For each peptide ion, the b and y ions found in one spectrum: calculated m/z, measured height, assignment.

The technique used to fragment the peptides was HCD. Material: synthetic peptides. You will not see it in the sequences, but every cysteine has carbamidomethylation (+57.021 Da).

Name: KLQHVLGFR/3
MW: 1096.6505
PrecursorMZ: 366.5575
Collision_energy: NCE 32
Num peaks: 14
175.119 35 y1
242.186 3 b2
254.156 6 b4^2+
364.714 20 y6^2+
370.245 4 b3
379.209 62 y3
462.277 9 b8^2+
485.285 3 y8^2+
492.293 100 y4
507.304 30 b4
591.361 38 y5
606.372 3 b5
728.420 21 y6
856.479 1 y7

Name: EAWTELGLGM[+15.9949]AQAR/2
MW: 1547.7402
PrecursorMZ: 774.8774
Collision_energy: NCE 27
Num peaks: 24
175.119 5 y1
201.087 5 b2
246.156 10 y2
374.215 6 y3
387.166 13 b3
445.252 11 y4
466.753 3 y9^2+
488.214 10 b4
531.274 2 y10^2+
581.798 2 y11^2+
592.287 9 y5
617.257 11 b5
649.309 61 y6
674.838 9 y12^2+
730.341 8 b6
762.393 21 y7
787.362 6 b7
819.414 100 y8
900.446 4 b8
932.498 43 y9
957.468 1 b9
1061.541 21 y10
1162.589 24 y11
1348.668 2 y12

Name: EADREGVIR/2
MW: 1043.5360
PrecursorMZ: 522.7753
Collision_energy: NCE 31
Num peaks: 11
175.119 100 y1
288.203 8 y2
365.222 97 y6^2+
422.735 5 y7^2+
444.293 29 y4
458.254 65 y8^2+
472.215 8 b4
573.336 18 y5
601.258 11 b5
757.348 32 b7
870.432 56 b8

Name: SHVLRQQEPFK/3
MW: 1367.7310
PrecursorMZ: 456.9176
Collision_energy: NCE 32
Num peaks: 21
147.113 31 y1
225.098 100 b2
294.181 11 y2
297.180 3 b5^2+
324.167 21 b3
361.209 3 b6^2+
391.234 25 y3
425.238 20 b7^2+
437.251 3 b4
466.751 4 y7^2+
489.759 41 b8^2+
520.277 1 y4
523.293 24 y8^2+
538.286 12 b9^2+
572.827 60 y9^2+
593.352 2 b5
611.820 1 b10^2+
641.357 3 y10^2+
721.410 1 b6
849.469 2 b7
978.512 8 b8

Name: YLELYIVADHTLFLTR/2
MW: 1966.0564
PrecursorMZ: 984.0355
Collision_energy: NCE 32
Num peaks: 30
175.119 7 y1
276.167 5 y2
277.155 62 b2
389.251 7 y3
406.197 83 b3
519.281 42 b4
536.319 11 y4
537.291 2 y9^2+
586.825 8 y10^2+
643.367 9 y11^2+
649.403 8 y5
682.345 25 b5
724.898 12 y12^2+
750.451 14 y6
781.440 21 y13^2+
795.429 8 b6
845.962 14 y14^2+
846.456 5 b14^2+
887.510 58 y7
902.504 4 y15^2+
1002.537 32 y8
1073.574 79 y9
1172.642 100 y10
1217.620 1 b10
1285.726 61 y11
1431.752 4 b12
1448.790 51 y12
1561.874 11 y13
1690.916 9 y14
1691.904 3 b14

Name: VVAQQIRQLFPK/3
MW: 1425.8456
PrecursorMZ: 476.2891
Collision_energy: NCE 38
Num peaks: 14
147.113 26 y1
199.144 19 b2
244.166 100 y2
391.234 10 y3
398.245 3 b7^2+
515.314 1 y8^2+
579.343 4 y9^2+
614.862 14 y10^2+
639.382 3 b6
664.396 4 y11^2+
788.478 6 y6
901.562 7 y7
1029.620 11 y8
1157.679 1 y9

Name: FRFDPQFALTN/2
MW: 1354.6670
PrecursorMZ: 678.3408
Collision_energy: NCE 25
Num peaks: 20
133.061 9 y1
234.108 44 y2
304.177 2 b2
347.193 12 y3
396.195 4 b6^2+
418.230 4 y4
451.245 1 b3
469.730 33 b7^2+
505.248 100 b8^2+
561.790 45 b9^2+
565.298 4 y5
566.272 24 b4
612.314 57 b10^2+
663.325 2 b5
790.409 5 y7
791.383 30 b6
938.452 36 b7
1009.489 90 b8
1122.573 72 b9
1223.621 9 b10

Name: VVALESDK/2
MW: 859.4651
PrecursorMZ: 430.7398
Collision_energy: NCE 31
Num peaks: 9
147.113 17 y1
199.144 29 b2
262.140 8 y2
270.181 5 b3
349.172 25 y3
478.214 16 y4
591.298 17 y5
662.336 100 y6
761.404 19 y7

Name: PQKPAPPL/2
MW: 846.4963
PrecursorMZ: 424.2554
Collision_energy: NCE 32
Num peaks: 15
132.102 56 y1
226.119 39 b2
226.137 7 b4^2+
229.155 100 y2
261.655 4 b5^2+
310.182 45 b6^2+
326.207 94 y3
354.214 18 b3
358.708 15 b7^2+
451.266 22 b4
494.297 15 y5
522.303 24 b5
619.356 30 b6
622.392 11 y6
750.451 9 y7

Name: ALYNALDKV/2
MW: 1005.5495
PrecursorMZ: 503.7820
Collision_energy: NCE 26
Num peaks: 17
118.086 9 y1
185.128 32 b2
246.181 7 y2
348.192 4 b3
361.208 11 y3
411.721 13 y7^2+
462.235 4 b4
468.263 3 y8^2+
474.292 10 y4
533.272 4 b5
545.329 19 y5
646.356 2 b6
659.372 37 y6
761.383 3 b7
822.436 100 y7
889.478 4 b8
935.520 4 y8

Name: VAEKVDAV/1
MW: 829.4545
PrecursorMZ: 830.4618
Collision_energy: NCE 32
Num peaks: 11
171.113 36 b2
189.123 2 y2
300.155 31 b3
403.219 2 y4
428.250 48 b4
527.319 100 b5
531.314 29 y5
642.346 62 b6
660.356 15 y6
713.383 47 b7
731.393 8 y7